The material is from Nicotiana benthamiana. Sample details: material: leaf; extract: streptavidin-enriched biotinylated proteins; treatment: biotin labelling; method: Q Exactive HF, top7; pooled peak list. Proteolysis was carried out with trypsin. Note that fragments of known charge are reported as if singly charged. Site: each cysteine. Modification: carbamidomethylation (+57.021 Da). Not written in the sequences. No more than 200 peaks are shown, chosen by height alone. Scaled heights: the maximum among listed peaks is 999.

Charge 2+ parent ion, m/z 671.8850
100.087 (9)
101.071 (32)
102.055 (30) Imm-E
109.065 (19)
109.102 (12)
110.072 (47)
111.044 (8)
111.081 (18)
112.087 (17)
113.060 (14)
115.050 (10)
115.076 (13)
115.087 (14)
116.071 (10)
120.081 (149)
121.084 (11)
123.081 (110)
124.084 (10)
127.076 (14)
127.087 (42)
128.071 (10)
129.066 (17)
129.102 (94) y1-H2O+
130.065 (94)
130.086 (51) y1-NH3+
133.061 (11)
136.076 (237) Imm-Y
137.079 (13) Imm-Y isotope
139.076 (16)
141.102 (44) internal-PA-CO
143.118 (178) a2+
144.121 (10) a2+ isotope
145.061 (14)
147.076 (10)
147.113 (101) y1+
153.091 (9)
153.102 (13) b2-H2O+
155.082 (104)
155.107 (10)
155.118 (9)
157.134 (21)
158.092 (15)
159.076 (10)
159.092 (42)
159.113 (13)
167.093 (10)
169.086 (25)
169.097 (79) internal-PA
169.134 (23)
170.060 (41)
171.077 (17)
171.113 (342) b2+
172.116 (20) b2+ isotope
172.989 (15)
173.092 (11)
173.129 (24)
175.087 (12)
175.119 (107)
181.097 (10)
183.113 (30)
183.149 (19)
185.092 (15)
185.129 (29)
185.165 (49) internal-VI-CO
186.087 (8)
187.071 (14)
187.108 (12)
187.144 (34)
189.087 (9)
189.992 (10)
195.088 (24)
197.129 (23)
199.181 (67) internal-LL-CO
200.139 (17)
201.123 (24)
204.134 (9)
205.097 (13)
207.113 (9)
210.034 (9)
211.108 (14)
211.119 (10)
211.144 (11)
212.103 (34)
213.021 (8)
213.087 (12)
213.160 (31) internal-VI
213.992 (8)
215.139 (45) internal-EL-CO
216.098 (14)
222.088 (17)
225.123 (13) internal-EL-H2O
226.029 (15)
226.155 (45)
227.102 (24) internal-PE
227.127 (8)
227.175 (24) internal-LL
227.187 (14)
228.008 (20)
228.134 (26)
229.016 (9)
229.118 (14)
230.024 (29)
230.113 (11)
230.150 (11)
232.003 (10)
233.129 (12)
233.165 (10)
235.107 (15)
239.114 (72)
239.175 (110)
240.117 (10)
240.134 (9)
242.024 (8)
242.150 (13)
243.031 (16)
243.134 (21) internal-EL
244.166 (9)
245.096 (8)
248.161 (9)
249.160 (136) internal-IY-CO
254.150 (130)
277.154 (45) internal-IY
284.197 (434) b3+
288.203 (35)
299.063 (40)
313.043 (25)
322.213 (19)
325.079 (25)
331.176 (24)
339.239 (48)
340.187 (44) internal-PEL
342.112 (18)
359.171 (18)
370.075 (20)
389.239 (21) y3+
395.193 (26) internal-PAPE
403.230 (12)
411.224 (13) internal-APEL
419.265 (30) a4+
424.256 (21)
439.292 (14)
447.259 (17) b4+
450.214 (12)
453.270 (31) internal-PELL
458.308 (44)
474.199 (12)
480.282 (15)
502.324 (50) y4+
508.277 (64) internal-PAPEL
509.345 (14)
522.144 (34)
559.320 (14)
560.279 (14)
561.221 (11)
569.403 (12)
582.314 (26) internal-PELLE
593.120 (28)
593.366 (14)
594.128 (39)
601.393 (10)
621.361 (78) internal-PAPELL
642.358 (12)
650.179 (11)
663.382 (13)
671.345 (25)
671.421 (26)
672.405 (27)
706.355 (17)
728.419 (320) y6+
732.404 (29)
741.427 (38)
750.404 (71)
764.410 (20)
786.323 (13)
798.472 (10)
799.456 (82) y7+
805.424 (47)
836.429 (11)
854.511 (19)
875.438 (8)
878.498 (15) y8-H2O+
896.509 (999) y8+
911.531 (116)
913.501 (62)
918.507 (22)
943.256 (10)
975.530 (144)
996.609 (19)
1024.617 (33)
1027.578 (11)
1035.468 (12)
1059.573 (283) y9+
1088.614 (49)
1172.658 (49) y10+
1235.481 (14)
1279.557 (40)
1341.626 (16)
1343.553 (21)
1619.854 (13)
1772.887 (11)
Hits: {"AVIYPAPELLEK": "99%"}
Chemical formula: C64H103N13O18
Calculated mass: 1341.7544 Da
Mass error: +0.8 ppm
Bond coverage: 8 of 11
Measured neutral mass: 1341.755 Da
Order not shown by the fragments: A1-V2, P7-E8, L10-E11